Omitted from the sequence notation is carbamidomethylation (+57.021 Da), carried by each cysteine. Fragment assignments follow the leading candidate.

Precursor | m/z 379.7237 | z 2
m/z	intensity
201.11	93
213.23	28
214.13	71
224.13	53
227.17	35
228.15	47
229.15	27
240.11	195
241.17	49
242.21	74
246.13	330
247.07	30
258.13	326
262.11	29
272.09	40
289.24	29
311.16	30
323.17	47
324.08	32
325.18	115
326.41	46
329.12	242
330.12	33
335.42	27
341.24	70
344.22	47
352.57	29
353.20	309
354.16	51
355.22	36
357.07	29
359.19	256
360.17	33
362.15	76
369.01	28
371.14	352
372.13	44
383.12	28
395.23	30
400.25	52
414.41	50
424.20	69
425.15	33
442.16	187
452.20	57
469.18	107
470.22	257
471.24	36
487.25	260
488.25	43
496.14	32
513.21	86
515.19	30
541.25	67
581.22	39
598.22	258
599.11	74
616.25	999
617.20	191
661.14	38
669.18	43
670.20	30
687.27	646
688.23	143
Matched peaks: [(246.13, "y(2)"), (359.19, "y(3)"), (487.25, "y(4)"), (616.25, "y(5)"), (687.27, "y(6)"), (272.09, "b(3)"), (513.21, "b(5)"), (228.15, "y(2)-18"), (470.22, "y(4)-17"), (598.22, "y(5)-18"), (383.12, "b(4)-17"), (496.14, "b(5)-17"), (371.14, "precursor-18^2"), (360.17, "y(3) isotope"), (471.24, "y(4)-17 isotope"), (488.25, "y(4) isotope"), (599.11, "y(5)-18 isotope"), (617.20, "y(5) isotope"), (688.23, "y(6) isotope")]
First choice: AAEQLVK
P(correct): 0.99
Other possibilities: -
PTMs: none; Chemical formula: C33H59N9O11; Precursor mass error: -0.7 ppm; Intensity explained: 57%; Source protein: Hydroxymethylpyrimidine/phosphomethylpyrimidine kinase (thiD, O31620); Position in protein: 160-166; Taxon: Bacillus subtilis; Order taken from the database: V6-K7

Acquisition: The sample comes from Bacillus subtilis subsp. subtilis NCIB 3610 = ATCC 6051 = DSM 10. Sample conditions: strain: NCIB 3610; material: pellicle biofilm cells; time: 28 h. Proteins were subjected to digestion with trypsin. Precursor fragmentation: HCD. Fragment tolerance: 0.5 m/z.